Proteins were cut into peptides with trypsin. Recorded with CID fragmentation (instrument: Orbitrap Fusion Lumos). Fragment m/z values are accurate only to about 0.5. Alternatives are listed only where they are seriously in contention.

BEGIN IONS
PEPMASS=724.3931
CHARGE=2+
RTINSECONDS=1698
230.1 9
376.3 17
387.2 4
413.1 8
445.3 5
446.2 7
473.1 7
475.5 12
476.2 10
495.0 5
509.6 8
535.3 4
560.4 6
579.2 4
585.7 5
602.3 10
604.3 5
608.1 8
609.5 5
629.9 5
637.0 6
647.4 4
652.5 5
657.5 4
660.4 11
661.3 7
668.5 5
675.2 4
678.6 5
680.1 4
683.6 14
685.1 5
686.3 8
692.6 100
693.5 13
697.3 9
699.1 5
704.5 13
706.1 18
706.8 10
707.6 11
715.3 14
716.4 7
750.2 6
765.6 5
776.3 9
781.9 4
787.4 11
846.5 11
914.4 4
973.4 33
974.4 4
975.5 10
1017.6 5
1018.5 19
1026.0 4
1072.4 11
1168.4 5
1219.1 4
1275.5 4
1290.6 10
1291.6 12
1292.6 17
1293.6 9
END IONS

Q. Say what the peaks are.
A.
y1 376.3
a3 445.3
y2 475.5
b4 602.3
y3 604.3
precursor-H2O^2 715.3
b6 787.4
y6 846.5
b8 973.4
b8 iso1 974.4
y7 975.5
b9 1072.4

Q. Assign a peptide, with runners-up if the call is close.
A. {"[TMT6plex]-GGEEGQGEVK[TMT6plex]": 0.99}

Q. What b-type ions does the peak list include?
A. b4, b6, b8 and b9.

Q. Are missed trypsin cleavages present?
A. The peptide contains none.

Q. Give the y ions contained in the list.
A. y1, y2, y3, y6 and y7.

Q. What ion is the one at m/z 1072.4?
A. At m/z 1072.4 the ion is b9, which denotes the first 9 residues (GGEEGQGEV), charge 1+.